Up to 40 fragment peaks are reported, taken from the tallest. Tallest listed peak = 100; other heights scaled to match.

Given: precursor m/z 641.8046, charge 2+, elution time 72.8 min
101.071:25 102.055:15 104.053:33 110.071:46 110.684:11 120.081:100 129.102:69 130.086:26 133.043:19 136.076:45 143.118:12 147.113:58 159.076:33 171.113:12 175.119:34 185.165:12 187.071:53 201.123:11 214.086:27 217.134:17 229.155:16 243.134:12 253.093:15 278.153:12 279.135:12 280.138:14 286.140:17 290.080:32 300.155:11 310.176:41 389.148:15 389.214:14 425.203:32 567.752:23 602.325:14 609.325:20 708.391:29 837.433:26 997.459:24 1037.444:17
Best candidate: DAVC(cam)EVALDYK [very strong]
Mass error: +2.8 ppm
Bond coverage: 8 of 10
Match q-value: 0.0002
From protein: Spectrin beta chain (LOC127373463, A0A8C4HQD9)
Residues: 2275-2285
Taxon: Dicentrarchus labrax
Fragment assignments:
m/z 147.113: y_1
m/z 310.176: y_2
m/z 425.203: y_3
m/z 609.325: y_5
m/z 708.391: y_6
m/z 837.433: y_7
m/z 997.459: y_8
m/z 187.071: b_2
m/z 286.140: b_3
m/z 129.102: y_1-H2O
m/z 130.086: y_1-NH3
m/z 159.076: a_2
m/z 300.155: internal-EVA
m/z 389.148: internal-VC(cam)E
m/z 102.055: imm. E
m/z 133.043: imm. C(cam)
m/z 136.076: imm. Y

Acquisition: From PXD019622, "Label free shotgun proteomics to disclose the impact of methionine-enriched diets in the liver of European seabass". Taxonomy: Dicentrarchus labrax. Sample conditions: material: liver; time: 85 days of feeding. The enzyme used for digestion was trypsin. The instrument was Q Exactive.